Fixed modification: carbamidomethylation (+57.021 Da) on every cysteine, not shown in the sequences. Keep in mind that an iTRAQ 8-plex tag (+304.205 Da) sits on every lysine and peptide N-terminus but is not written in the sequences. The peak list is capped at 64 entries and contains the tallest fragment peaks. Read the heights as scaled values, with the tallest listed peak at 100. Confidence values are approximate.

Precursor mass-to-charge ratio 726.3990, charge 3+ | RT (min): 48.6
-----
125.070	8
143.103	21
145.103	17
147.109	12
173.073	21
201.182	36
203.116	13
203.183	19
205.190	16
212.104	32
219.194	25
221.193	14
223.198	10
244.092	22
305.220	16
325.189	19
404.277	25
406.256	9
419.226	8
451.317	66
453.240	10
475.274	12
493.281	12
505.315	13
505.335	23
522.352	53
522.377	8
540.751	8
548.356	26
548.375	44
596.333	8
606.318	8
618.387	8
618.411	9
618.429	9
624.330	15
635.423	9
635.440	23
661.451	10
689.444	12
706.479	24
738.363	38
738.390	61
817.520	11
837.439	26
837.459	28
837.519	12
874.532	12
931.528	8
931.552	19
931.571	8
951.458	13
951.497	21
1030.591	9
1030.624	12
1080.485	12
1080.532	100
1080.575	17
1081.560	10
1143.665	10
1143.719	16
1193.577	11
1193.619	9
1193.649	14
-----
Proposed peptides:
- TSMNVNEIFMAIAK (99%)
PTMs: only the fixed ones
Chemical formula: C82[13C]14H161N23[15N]2O27S2
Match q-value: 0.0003
From protein: RAB5A, member RAS oncogene family (RAB5A, A0ABI7X7R5)
Location: 166-179
Organism: Felis catus
Neutral mass: 2176.175 Da
Residues whose order the peaks leave open: S2-M3
Matched peaks: 451.317 (y1) | 522.352 (y2) | 635.440 (y3) | 706.479 (y4) | 837.519 (y5) | 406.256 (b1) | 624.330 (b3) | 738.363 (b4) | 837.439 (b5) | 951.497 (b6) | 1080.532 (b7) | 1193.619 (b8) | 505.335 (y2-NH3) | 618.411 (y3-NH3) | 689.444 (y4-NH3) | 475.274 (b2-H2O) | 606.318 (b3-H2O) | 596.333 (a3)

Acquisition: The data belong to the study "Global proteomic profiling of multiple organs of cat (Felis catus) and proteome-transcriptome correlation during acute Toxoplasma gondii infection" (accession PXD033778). This one is from Felis catus. Sample conditions: time: 7 days post-infection. Protein digestion was performed with trypsin. MS instrument: TripleTOF 5600.